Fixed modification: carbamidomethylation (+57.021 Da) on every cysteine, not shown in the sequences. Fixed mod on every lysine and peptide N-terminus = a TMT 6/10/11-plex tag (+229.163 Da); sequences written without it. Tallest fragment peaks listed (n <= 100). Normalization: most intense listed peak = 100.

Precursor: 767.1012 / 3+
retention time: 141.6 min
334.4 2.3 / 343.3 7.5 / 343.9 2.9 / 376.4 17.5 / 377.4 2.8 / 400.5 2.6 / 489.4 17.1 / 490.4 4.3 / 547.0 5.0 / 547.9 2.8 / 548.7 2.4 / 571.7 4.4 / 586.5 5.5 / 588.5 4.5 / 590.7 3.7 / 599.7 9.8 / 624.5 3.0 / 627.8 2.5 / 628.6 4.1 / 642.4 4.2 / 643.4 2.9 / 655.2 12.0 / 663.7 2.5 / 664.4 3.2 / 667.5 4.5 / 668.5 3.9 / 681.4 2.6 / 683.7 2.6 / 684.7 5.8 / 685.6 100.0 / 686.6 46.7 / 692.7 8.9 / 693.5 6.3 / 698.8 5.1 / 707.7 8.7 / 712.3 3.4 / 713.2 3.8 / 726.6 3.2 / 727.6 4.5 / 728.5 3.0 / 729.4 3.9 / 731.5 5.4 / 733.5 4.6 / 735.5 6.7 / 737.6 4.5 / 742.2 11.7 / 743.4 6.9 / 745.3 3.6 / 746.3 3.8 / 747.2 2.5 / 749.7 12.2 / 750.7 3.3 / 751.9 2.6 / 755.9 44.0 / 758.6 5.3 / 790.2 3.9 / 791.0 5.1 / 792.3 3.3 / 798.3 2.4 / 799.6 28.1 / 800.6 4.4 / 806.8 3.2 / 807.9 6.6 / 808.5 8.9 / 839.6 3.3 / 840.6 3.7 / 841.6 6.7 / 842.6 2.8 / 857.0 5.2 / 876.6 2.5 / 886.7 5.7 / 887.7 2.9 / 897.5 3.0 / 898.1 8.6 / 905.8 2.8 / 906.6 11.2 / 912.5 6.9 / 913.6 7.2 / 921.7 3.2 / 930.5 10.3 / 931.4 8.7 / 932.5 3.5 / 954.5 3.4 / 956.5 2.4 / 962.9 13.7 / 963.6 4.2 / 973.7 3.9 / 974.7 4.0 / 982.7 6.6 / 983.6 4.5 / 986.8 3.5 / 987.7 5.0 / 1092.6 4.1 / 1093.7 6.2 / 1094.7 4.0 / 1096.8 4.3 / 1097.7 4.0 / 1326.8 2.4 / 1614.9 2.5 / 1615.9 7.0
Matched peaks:
376.4,y1
489.4,y2
588.5,y3
685.6,y4
799.6,y5
886.7,y6
973.7,y7
586.5,b3
982.7,b7
1096.8,b8
599.7,b9²⁺
1326.8,b10
962.9,b16²⁺
655.2,b10-H2O²⁺
742.2,b12-H2O²⁺
707.7,b11²⁺ or y11-NH3²⁺
377.4,y1 iso1
490.4,y2 iso1
686.6,y4 iso1
800.6,y5 iso1
887.7,y6 iso1
983.6,b7 iso1
Candidate peptides:
- DQIVPSLNTESSNPVLK | confident, 99%
Molecular formula: C95[13C]8H173N23[15N]2O33
Calculated mass: 2298.2837 Da
Precursor error: -0.8 ppm
Taxon: Homo sapiens

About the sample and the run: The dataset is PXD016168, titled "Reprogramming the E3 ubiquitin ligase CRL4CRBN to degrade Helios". The sample comes from Homo sapiens. Sample conditions: run type: fraction series; strain: Jurkat; material: cells; health: T-cell acute lymphoblastic leukemia cell line; time: 4 hours; tmt channels: vehicle (DMSO) x3, ALV1 1 µM, ALV2 1 µM; fraction: 22. Digest: trypsin. Spectra from Orbitrap Fusion Lumos, fragmentation method CID. Expect fragment mass errors of up to 0.5 m/z.